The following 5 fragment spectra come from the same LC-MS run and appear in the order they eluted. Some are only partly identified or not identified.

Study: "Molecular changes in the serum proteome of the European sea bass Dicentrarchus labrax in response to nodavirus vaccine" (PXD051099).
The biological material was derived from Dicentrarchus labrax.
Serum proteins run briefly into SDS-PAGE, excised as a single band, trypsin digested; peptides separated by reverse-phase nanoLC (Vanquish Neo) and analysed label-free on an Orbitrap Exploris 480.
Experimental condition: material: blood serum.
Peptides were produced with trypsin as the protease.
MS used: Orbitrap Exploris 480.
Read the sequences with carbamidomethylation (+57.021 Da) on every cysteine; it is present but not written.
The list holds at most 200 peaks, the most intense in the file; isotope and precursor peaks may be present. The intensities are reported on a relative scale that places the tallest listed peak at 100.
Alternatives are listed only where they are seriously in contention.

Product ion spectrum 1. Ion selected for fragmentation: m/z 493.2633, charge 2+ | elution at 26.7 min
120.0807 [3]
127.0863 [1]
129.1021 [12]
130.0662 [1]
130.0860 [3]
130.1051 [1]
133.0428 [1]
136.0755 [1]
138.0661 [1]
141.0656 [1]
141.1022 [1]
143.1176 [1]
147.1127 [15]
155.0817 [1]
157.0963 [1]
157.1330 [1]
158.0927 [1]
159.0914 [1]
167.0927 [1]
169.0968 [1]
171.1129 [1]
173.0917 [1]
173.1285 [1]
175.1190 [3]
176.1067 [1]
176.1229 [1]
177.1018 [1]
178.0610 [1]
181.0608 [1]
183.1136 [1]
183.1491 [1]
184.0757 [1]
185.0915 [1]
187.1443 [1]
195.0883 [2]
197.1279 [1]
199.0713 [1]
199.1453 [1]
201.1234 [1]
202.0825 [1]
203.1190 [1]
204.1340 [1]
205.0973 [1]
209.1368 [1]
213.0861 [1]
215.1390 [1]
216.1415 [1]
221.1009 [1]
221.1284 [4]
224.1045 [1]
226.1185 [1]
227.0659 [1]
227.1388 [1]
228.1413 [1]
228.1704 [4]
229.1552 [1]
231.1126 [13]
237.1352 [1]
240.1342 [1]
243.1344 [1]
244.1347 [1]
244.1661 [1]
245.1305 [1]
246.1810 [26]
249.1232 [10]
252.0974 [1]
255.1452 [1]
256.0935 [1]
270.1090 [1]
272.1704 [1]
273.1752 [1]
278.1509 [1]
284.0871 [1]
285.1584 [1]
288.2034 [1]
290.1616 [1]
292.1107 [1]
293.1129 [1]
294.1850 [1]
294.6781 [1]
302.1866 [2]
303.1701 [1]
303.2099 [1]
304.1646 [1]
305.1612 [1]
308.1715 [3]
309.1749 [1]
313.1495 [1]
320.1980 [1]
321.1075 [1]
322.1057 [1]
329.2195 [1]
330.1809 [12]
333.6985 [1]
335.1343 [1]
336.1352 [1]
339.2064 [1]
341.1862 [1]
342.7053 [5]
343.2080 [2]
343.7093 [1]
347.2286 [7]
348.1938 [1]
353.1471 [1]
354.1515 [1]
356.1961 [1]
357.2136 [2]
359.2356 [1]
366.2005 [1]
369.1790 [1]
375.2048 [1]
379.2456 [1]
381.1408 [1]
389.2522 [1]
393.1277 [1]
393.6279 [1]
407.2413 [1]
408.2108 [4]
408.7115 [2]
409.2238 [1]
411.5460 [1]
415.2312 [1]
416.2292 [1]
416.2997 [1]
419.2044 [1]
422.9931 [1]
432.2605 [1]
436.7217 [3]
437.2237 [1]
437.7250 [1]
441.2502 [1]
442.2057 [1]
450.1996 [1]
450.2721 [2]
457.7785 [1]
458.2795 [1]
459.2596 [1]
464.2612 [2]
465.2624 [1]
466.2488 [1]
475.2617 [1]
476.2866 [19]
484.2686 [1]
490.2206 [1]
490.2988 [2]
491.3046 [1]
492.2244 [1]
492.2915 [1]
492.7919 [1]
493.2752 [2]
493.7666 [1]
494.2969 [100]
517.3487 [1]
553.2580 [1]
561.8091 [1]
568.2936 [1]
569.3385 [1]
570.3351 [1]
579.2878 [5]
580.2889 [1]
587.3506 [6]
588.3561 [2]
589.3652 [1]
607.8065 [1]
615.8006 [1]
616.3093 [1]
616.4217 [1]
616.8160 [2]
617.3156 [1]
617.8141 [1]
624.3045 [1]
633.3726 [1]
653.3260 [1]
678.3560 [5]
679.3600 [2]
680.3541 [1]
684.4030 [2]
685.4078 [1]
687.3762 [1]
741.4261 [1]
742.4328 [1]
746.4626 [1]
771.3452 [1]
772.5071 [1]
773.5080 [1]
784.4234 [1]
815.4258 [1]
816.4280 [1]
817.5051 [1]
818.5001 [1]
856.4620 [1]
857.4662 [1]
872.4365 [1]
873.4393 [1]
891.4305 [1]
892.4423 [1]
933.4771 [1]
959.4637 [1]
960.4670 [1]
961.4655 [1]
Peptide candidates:
- IGHVDAAFR [uncertain, 45%]
- LGHVDAAFR [uncertain, 45%]
Mass alone cannot separate the I and L versions.
Fragment matches for the leading candidate:
immonium F 120.08
a_2 143.12
y_1-NH3 158.09
b_2 171.11
y_1 175.12
y_1+i 176.12
b_3-H2O 290.16
y_2-NH3 305.16
b_3 308.17
b_3+i 309.17
a_4 379.25
b_4 407.24
y_7^2 408.21
y_7^2+i 408.71
y_8^2 436.72
y_8^2+i 437.22
y_8^2+2i 437.73
y_4 464.26
y_4+i 465.26
y_5 579.29
y_5+i 580.29
y_6 678.36
y_6+i 679.36
y_8 872.44
y_8+i 873.44

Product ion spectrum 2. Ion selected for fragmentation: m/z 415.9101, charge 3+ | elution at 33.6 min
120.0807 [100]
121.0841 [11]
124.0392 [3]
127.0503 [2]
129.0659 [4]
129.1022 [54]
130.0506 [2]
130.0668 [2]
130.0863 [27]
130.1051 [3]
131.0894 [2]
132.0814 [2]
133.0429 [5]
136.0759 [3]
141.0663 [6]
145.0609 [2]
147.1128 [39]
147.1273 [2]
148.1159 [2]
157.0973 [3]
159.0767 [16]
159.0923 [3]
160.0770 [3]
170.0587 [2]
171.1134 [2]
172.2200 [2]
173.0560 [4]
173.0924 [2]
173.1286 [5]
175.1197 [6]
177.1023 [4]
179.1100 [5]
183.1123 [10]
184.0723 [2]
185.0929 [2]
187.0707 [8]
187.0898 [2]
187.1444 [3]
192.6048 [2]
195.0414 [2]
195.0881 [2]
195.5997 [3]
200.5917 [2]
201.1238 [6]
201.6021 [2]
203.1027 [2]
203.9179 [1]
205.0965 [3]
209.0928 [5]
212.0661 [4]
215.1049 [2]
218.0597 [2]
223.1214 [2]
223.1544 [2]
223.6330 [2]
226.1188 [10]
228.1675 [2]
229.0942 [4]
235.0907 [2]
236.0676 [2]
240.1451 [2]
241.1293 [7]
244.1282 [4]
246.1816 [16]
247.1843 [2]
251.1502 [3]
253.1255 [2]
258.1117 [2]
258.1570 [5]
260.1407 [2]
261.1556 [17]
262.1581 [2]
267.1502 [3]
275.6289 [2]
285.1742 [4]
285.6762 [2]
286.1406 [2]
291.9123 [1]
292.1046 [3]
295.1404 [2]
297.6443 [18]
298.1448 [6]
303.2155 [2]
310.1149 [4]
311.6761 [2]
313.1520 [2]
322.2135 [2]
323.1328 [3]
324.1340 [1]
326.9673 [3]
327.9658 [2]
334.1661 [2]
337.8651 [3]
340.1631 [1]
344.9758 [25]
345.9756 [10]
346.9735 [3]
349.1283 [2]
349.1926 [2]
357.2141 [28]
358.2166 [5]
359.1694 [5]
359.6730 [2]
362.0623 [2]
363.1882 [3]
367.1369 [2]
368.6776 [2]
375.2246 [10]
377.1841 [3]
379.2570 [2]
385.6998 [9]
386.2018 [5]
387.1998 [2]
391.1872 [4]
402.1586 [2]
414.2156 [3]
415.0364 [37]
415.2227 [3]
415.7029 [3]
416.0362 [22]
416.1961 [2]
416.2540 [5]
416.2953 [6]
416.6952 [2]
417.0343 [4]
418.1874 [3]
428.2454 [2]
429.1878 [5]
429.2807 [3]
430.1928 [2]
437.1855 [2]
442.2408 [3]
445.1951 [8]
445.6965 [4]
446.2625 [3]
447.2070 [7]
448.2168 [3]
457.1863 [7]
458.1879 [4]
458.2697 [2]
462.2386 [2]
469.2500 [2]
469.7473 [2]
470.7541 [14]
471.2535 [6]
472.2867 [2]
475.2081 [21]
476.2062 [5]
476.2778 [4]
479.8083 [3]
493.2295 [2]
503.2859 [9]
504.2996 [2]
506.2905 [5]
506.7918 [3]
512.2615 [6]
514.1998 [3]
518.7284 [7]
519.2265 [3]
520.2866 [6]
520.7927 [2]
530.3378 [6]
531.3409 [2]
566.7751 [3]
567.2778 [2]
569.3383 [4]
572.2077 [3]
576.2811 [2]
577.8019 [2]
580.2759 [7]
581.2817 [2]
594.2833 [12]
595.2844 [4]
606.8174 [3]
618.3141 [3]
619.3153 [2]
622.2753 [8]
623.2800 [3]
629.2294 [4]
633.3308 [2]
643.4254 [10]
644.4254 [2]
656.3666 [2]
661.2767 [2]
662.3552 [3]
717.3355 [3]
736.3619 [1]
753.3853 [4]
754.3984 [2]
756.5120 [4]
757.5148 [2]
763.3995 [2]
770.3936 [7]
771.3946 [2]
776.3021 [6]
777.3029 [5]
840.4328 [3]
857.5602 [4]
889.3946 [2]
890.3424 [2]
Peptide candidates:
- GETTTILNIKR [probable, 85%]
- none of these [outside chance, 15%]
Calculated mass: 1244.7089 Da
Error: -0.3 ppm
Bonds covered: 8 of 10
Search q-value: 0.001
Protein: Vitellogenin domain-containing protein (apobb.1, A0A8C4GX89)
Cleavage: one end was not made by the enzyme
Fragment matches:
a_2 159.08
y_1 175.12
b_2 187.07
y_2 303.22
y_5^2 322.21
y_7^2 429.28
y_8^2 479.81
y_4 530.34
y_4+i 531.34
y_5 643.43
y_5+i 644.43
y_6 756.51
y_6+i 757.51
y_7 857.56

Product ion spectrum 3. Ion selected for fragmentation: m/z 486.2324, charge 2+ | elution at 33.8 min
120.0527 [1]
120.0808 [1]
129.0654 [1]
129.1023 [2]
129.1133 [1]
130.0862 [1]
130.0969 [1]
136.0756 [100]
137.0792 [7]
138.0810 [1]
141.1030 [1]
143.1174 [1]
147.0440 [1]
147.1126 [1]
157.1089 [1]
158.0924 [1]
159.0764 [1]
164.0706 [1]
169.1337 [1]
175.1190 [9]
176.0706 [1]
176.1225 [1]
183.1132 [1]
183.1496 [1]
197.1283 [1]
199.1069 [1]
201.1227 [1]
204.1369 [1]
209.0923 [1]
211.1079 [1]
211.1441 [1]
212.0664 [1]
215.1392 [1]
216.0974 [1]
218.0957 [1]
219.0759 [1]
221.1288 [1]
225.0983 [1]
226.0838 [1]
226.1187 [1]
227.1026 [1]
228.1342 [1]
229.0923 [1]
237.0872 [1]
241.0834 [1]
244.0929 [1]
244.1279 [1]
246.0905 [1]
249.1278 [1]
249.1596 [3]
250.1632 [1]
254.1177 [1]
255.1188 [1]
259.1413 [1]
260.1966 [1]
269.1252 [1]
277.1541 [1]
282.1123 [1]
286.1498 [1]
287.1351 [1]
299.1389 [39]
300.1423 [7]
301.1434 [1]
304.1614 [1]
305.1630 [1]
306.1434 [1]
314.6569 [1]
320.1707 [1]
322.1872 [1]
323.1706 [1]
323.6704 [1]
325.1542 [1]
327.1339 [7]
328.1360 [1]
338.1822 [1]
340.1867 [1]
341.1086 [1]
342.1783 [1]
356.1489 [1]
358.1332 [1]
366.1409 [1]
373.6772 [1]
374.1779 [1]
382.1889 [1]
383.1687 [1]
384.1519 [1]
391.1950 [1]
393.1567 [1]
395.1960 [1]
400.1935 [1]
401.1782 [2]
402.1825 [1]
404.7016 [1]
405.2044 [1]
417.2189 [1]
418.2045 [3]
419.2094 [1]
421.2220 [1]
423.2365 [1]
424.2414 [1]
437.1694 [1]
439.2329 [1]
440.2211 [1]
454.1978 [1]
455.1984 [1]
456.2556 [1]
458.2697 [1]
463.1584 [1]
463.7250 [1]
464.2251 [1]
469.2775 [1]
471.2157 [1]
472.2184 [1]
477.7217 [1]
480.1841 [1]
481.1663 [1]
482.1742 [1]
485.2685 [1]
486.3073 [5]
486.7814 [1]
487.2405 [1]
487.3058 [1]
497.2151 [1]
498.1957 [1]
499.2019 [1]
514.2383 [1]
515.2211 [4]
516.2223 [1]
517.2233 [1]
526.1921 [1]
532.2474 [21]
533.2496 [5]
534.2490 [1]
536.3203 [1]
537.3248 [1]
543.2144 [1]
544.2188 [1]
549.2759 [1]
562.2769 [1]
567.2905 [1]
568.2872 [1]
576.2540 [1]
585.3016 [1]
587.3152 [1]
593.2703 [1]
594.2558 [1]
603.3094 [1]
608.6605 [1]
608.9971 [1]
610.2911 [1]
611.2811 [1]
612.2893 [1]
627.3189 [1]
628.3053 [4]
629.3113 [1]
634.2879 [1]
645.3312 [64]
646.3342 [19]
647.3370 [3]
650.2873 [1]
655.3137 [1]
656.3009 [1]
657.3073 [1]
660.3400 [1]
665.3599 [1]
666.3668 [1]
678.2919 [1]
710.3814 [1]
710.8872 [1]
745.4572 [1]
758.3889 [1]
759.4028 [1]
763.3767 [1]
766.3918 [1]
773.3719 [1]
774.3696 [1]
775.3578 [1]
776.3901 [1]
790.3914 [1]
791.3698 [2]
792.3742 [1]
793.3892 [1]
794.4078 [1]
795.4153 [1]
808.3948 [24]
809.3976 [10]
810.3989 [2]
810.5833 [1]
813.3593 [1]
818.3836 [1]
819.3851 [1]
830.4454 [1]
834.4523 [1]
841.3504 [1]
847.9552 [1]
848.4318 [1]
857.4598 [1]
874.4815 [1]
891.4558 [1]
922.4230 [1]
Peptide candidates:
- YYLNNER [secure, 99%]
Calculated mass: 970.4508 Da
Error: -0.6 ppm
Bonds covered: 6 of 6
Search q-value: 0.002
Protein: Vitellogenin domain-containing protein (apobb.1, A0A8C4GX89)
Cleavage: one end was not made by the enzyme
Fragment matches:
immonium R 129.11
immonium Y 136.08
immonium Y+i 137.08
immonium Y+2i 138.08
y_1-H2O 157.11
y_1-NH3 158.09
y_1 175.12
y_1+i 176.12
internal-NE-CO 216.10
internal-NE-H2O 226.08
internal-LN 228.13
internal-NN 229.09
internal-NE 244.09
internal-YL-CO 249.16
internal-YL-CO+i 250.16
internal-YL 277.15
y_2-H2O 286.15
y_2-NH3 287.14
a_2 299.14
a_2+i 300.14
a_2+2i 301.14
y_2 304.16
y_2+i 305.16
y_5-NH3^2 314.66
y_5^2 323.17
y_5^2+i 323.67
b_2 327.13
b_2+i 328.14
internal-LNN 342.18
internal-NNE 358.13
internal-YLN 391.20
y_3-H2O 400.19
y_3-NH3 401.18
y_3-NH3+i 402.18
y_6^2 404.70
y_6^2+i 405.20
y_3 418.20
y_3+i 419.21
b_3 440.22
precursor-NH3^2 477.72
y_4-H2O 514.24
y_4-NH3 515.22
y_4-NH3+i 516.22
y_4-NH3+2i 517.22
y_4 532.25
y_4+i 533.25
y_4+2i 534.25
y_5-H2O 627.32
y_5-NH3 628.31
y_5-NH3+i 629.31
y_5 645.33
y_5+i 646.33
y_5+2i 647.34
b_5-H2O 650.29
y_6-H2O 790.39
y_6-NH3 791.37
y_6-NH3+i 792.37
y_6 808.39
y_6+i 809.40
y_6+2i 810.40

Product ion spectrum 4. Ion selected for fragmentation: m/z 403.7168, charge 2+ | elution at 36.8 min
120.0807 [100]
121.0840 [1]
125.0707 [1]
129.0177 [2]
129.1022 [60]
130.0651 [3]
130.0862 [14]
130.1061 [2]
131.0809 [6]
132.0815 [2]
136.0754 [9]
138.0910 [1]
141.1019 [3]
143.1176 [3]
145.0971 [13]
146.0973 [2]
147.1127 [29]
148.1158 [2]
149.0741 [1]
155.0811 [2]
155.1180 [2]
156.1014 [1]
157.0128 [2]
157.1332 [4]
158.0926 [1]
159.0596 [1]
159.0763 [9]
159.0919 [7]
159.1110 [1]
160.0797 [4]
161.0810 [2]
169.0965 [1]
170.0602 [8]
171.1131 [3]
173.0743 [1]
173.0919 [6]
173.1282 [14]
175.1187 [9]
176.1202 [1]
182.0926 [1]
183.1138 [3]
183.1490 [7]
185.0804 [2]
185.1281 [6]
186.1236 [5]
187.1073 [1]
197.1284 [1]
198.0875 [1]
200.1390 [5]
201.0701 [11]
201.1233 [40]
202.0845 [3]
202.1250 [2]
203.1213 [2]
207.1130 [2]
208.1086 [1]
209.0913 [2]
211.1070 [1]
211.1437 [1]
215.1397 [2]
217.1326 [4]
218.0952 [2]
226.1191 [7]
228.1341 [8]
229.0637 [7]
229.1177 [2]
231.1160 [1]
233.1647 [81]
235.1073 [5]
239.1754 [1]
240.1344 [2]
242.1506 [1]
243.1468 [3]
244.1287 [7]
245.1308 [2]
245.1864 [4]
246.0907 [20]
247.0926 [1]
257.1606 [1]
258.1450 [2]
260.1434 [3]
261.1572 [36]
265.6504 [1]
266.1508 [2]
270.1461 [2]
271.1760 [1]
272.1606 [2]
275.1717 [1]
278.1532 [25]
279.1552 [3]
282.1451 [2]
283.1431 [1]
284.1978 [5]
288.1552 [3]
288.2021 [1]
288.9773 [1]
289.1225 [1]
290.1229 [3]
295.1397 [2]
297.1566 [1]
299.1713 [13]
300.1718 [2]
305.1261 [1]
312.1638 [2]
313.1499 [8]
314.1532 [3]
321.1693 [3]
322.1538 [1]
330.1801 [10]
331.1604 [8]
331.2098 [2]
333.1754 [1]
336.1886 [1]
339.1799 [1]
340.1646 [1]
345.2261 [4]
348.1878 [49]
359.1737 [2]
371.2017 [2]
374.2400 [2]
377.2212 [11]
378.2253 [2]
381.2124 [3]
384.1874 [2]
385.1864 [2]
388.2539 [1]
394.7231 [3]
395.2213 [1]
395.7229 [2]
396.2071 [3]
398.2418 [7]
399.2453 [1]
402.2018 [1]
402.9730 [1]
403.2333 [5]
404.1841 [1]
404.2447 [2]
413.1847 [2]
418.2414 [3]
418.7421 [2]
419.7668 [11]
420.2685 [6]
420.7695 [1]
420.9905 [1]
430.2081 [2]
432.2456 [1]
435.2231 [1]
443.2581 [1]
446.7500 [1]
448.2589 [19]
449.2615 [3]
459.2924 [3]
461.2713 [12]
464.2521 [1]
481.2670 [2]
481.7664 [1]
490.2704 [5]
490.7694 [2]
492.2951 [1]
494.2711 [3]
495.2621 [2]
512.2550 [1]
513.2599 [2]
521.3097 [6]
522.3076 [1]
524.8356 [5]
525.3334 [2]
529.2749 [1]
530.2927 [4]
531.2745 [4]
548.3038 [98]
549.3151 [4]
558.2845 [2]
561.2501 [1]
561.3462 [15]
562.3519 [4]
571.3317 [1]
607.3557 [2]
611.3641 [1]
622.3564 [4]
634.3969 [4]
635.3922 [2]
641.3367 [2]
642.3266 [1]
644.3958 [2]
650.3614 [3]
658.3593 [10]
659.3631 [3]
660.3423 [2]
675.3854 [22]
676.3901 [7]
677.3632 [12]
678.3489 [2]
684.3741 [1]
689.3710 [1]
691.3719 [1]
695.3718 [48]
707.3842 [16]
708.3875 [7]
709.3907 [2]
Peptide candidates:
- MNIAVMK [secure, 99%]
Calculated mass: 805.4190 Da
Error: +0.0 ppm
Bonds covered: 6 of 6
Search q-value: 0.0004
Protein: C1q domain-containing protein (LOC127368403, A0A8C4E9R9)
Cleavage: one end was not made by the enzyme
Fragment matches:
y_1-H2O 129.10
y_1-NH3 130.09
y_1-H2O+i 130.11
y_1 147.11
y_1+i 148.12
a_2 218.10
b_2-NH3 229.06
b_2 246.09
b_2+i 247.09
y_2-H2O 260.14
y_2 278.15
y_2+i 279.16
b_3 359.17
y_3 377.22
y_3+i 378.23
b_4-NH3 413.18
b_4 430.21
y_4 448.26
y_4+i 449.26
b_5-NH3 512.26
b_5 529.27
y_5 561.35
y_5+i 562.35
y_6-NH3 658.36
y_6-NH3+i 659.36
y_6 675.39
y_6+i 676.39

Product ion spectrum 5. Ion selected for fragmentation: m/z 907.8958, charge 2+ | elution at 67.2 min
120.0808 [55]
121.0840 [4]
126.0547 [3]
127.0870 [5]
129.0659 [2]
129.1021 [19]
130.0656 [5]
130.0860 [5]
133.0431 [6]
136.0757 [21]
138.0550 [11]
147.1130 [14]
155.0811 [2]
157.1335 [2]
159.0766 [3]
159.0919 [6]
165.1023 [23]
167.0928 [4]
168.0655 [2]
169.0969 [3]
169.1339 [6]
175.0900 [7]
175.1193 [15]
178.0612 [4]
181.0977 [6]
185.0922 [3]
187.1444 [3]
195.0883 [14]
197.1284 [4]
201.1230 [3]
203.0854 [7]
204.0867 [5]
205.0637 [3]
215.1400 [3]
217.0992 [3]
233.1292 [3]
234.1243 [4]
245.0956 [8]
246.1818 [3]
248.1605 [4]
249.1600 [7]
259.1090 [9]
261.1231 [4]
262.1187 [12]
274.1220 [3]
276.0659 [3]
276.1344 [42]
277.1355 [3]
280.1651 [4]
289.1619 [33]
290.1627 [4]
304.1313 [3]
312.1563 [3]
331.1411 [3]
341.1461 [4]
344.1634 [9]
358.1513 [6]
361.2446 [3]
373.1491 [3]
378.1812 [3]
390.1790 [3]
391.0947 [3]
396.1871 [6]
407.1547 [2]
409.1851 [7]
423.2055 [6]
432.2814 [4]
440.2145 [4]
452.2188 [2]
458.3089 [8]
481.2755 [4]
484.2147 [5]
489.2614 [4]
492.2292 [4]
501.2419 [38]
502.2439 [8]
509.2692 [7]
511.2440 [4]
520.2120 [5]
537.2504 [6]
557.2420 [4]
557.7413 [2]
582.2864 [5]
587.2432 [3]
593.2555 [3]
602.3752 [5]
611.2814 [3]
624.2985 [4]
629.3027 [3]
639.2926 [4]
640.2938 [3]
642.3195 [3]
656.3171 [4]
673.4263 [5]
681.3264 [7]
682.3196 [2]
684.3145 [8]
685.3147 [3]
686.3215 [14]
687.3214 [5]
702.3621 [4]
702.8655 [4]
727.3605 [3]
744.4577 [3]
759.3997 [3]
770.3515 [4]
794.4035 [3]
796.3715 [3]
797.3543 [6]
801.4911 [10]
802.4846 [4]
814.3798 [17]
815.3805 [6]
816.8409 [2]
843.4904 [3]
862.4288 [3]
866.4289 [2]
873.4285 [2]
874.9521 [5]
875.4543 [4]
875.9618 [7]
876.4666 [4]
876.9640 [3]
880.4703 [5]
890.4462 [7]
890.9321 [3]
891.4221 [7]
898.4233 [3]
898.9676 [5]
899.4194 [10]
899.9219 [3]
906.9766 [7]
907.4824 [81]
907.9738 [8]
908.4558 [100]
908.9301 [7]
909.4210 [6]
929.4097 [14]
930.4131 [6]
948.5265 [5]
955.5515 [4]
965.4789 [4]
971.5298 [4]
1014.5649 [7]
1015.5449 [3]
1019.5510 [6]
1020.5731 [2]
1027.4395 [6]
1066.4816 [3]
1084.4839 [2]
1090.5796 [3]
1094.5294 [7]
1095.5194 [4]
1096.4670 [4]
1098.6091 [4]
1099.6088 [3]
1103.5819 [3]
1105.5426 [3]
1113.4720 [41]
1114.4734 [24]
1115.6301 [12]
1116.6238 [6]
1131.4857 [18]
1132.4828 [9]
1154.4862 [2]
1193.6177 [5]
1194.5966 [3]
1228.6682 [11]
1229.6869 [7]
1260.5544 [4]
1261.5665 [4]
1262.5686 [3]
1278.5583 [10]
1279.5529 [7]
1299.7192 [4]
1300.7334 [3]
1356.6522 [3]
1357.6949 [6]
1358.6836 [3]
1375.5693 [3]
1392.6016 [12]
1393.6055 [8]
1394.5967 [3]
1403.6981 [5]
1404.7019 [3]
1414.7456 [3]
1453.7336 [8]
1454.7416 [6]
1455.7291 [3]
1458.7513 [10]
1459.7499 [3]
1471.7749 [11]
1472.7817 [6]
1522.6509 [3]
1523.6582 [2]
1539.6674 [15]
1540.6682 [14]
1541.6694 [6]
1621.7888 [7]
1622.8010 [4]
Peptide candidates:
- FQFNFW(ox)DQGQPDNR [probable, 90%]
Calculated mass: 1813.7808 Da
Error: -2.1 ppm
Bonds covered: 11 of 13
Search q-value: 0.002
Protein: C-type lectin domain-containing protein (LOC127363565, A0A8P4GFC2)
Fragment matches:
immonium F 120.08
immonium F+i 121.08
immonium W 159.09
y_1 175.12
internal-FN-CO 234.12
b_2-NH3 259.11
internal-FN 262.12
b_2 276.13
b_2+i 277.14
y_2 289.16
y_2+i 290.16
internal-QPD 341.15
internal-QFN 390.18
internal-FNF 409.19
b_3 423.21
y_4-NH3 484.21
y_4 501.24
y_4+i 502.24
b_4-NH3 520.21
b_4 537.25
y_9-H2O^2 557.24
y_9-H2O^2+i 557.74
y_5 629.30
a_5 656.32
b_5 684.31
b_5+i 685.31
y_6 686.32
y_6+i 687.32
y_7-H2O 796.37
y_7-NH3 797.35
y_7 814.38
y_7+i 815.38
y_8 929.41
y_8+i 930.41
y_9-H2O 1113.47
y_9-H2O+i 1114.47
y_9 1131.49
y_9+i 1132.48
y_10-H2O 1260.55
y_10-H2O+i 1261.57
y_10-H2O+2i 1262.57
y_10 1278.56
y_10+i 1279.55
y_11-NH3 1375.57
y_11 1392.60
y_11+i 1393.61
y_11+2i 1394.60
y_12-NH3 1522.65
y_12-NH3+i 1523.66
y_12 1539.67
y_12+i 1540.67
y_12+2i 1541.67